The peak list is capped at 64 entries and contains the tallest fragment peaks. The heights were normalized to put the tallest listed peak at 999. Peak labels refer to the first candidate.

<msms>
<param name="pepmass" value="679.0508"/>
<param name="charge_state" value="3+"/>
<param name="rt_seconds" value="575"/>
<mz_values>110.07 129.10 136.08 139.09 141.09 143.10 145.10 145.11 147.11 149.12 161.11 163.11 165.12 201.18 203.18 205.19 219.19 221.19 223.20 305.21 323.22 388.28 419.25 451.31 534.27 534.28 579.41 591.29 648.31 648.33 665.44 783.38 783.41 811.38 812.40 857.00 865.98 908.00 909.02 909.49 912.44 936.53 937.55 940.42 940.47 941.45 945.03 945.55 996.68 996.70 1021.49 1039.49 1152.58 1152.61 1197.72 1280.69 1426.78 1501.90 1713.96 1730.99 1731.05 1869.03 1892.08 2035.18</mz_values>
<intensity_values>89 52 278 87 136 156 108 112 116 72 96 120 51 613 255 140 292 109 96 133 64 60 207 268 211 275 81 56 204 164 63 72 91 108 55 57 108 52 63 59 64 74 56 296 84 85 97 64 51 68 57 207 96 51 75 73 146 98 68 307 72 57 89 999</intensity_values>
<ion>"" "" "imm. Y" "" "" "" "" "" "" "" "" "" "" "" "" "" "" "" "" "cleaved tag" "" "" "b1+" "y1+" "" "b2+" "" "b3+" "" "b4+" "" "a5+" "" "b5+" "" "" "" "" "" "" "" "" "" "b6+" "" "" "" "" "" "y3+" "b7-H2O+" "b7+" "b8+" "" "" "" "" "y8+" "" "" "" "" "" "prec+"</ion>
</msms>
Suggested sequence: [iTRAQ8plex]-NDGGYEVIK[iTRAQ8plex]K[iTRAQ8plex] - almost certain
Formula: C70[13C]21H151N22[15N]3O26; Monoisotopic mass: 2034.1878 Da; Error: -28.1 ppm; Measured neutral mass: 2034.131 Da

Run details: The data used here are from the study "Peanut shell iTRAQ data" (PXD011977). The sample was obtained from Arachis hypogaea. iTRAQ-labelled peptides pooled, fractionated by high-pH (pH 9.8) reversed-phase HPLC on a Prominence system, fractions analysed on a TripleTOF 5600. Sample details: run type: fraction series; material: shell; extract: high-pH reversed-phase peptide fraction; itraq channels: mixed treatment conditions. Enzyme: trypsin. Measurements were performed with TripleTOF 5600 as the instrument.